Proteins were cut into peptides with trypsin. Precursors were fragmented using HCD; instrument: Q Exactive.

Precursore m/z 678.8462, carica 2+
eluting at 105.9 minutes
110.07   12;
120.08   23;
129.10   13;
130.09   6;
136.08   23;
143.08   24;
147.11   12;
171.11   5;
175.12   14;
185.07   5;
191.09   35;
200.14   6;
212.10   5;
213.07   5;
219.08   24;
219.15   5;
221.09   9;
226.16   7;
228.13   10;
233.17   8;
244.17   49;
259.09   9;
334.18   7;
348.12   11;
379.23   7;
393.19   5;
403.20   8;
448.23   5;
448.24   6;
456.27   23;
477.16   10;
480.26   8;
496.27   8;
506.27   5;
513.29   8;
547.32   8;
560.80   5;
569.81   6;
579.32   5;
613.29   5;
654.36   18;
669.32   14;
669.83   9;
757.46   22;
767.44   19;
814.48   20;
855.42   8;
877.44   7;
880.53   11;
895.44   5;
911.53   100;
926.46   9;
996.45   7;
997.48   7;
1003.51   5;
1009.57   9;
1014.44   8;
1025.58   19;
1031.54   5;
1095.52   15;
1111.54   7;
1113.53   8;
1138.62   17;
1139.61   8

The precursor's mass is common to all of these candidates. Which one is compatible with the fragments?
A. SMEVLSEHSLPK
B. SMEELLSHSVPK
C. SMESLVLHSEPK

(B)

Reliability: confident, 99%
Interpreted peaks: 110.07 (immonium H) | 129.10 (y1-H2O) | 130.09 (y1-NH3) | 147.11 (y1) | 191.09 (a2) | 219.08 (b2) | 226.16 (y2-H2O) | 244.17 (y2) | 348.12 (b3) | 477.16 (b4) | 560.80 (y10-H2O 2+) | 569.81 (y10 2+) | 654.36 (y6) | 767.44 (y7) | 880.53 (y8) | 996.45 (b9-H2O) | 1009.57 (y9) | 1014.44 (b9) | 1095.52 (b10-H2O) | 1113.53 (b10) | 1138.62 (y10)